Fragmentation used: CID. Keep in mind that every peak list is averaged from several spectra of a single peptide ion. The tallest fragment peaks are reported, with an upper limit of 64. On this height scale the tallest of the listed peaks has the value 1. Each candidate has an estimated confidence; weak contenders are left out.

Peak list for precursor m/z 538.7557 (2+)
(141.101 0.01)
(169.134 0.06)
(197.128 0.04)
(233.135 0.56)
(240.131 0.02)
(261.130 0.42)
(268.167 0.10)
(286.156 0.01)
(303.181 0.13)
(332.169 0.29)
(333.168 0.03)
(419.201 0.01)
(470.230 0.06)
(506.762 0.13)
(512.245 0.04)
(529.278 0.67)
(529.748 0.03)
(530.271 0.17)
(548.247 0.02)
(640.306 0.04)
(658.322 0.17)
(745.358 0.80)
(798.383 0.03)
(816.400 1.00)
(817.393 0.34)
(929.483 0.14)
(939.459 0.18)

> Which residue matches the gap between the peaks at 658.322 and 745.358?
The residue mass of serine (S) is 87.032, which matches the gap of 87.036.

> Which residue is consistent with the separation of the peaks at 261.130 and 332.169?
Gap 71.039: alanine (A), residue mass 71.037.

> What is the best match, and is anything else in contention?
M[Oxidation]LASEPEQR (0.99)

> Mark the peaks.
y7 816.40; y6 745.36; y4 529.28; a2 233.14; b2 261.13; y7 isotope 817.39; b3 332.17; y5 658.32; y8 929.48; y2 303.18; prec-CH4SO++ 506.76; b3-CH4SO 268.17; b2-CH4SO 197.13; y7-H2O 798.38; b3 isotope 333.17; b5 548.25; b4 419.20; y2-NH3 286.16

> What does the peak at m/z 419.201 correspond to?
m/z 419.201, ion b4, the first 4 residues (MLAS), charge 1+.

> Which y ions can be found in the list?
y2, y4, y5, y6, y7 and y8.

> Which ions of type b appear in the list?
b2, b3, b4 and b5.

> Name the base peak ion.
That's y7 at m/z 816.400, in other words the last 7 residues (ASEPEQR), charge 1+.